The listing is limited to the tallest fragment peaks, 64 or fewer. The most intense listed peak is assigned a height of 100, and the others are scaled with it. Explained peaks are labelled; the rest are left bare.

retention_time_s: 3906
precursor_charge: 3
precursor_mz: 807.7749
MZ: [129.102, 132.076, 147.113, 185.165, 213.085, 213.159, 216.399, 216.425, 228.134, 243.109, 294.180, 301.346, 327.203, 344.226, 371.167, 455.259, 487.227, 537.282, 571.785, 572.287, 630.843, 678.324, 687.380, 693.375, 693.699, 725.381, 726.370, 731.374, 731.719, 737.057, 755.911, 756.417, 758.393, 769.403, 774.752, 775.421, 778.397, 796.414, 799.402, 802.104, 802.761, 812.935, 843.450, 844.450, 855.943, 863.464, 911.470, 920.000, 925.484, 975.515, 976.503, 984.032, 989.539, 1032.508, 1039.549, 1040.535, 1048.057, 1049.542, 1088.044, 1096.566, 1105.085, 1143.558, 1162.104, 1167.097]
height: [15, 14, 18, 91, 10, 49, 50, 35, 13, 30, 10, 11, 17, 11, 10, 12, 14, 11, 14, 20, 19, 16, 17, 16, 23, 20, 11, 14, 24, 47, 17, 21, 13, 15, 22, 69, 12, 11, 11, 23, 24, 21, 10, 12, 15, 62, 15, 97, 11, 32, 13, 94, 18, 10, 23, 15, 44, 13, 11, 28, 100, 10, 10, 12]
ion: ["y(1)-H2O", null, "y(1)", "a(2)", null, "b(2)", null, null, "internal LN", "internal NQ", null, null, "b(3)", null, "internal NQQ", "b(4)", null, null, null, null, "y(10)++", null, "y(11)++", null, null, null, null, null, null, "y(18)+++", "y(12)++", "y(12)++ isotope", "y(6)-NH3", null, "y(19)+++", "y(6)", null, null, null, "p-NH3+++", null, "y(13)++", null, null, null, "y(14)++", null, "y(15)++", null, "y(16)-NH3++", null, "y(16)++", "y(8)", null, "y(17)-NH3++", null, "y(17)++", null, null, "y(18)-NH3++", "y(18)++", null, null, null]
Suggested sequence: VLNQQLTNHIRDTLPNFRNK
Confidence: firm
PTMs: none
Formula: C105H173N35O31
Calculated monoisotopic mass: 2420.3037 Da
Bonds covered: 13 of 19
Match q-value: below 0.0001
Taxon: Mus musculus
Stretches of unproven order: R11-D12, T13-L14, P15-N19

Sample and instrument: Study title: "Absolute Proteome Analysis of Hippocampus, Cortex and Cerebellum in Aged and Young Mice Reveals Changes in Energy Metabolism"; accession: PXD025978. Sample organism: Mus musculus. Sample details: strain: C57BL/10J; extract: SDS lysate, MED FASP LysC and trypsin digest. The protease here was trypsin. The instrument was Q Exactive HF, and the fragmentation method was HCD.